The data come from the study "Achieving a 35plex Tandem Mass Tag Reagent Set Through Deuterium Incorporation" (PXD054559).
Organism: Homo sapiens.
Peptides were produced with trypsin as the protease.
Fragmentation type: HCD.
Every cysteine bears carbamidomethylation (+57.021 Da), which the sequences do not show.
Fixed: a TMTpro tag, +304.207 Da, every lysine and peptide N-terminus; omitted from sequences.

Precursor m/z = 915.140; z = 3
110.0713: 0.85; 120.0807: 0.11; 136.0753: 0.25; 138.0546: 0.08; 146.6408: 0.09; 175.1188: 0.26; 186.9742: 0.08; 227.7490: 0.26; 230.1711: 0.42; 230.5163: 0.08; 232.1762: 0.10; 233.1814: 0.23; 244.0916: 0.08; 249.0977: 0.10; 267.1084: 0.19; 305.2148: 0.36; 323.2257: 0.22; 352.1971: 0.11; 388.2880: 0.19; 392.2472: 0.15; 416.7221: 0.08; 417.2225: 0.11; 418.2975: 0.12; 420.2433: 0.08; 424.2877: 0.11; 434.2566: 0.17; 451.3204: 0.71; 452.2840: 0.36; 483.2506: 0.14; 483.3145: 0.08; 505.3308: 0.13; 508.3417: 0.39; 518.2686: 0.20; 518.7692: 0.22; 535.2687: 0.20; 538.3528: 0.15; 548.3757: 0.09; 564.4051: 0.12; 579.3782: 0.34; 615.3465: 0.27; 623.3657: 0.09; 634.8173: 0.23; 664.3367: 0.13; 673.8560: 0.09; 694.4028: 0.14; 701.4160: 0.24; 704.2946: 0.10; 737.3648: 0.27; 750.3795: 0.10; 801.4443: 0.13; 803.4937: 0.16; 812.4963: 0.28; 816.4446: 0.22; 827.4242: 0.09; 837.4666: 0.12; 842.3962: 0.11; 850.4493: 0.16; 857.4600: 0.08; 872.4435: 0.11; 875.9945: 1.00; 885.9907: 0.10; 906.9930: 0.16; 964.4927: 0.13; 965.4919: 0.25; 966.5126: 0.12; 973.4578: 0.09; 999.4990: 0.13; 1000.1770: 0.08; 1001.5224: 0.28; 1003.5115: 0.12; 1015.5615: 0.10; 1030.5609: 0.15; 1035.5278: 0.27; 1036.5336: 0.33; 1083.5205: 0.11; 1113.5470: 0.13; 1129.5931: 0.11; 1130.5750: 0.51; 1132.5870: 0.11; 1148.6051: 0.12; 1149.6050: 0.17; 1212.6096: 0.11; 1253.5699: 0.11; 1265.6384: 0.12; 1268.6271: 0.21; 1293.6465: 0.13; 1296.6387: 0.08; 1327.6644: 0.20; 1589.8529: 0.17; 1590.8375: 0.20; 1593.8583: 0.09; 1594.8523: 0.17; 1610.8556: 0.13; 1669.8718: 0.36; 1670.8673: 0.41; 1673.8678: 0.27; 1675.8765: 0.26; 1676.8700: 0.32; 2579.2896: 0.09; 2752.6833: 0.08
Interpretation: DDTTLNALNTLHESGYDAGK
Confidence: 0.99
Elemental formula: C105[13C]14H189N27[15N]4O42 | Cleavages seen: 13 of 19 | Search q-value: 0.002 | Species: Homo sapiens | Order not shown by the fragments: N9-H12, S14-Y16
Fragment annotation: 110.07 [imm(H)]; 136.08 [imm(Y)]; 244.09 [internal-DAG]; 305.21 [intact tag]; 352.20 [internal-TLH]; 392.25 [a1]; 420.24 [b1]; 451.32 [y1]; 508.34 [y2]; 535.27 [b2]; 579.38 [y3]; 694.40 [y4]; 737.36 [b4]; 850.45 [b5]; 964.49 [b6]; 1001.52 [y7]; 1035.53 [b7]; 1036.53 [b7 isotope]; 1113.55 [y8-NH3]; 1130.58 [y8]; 1148.61 [b8]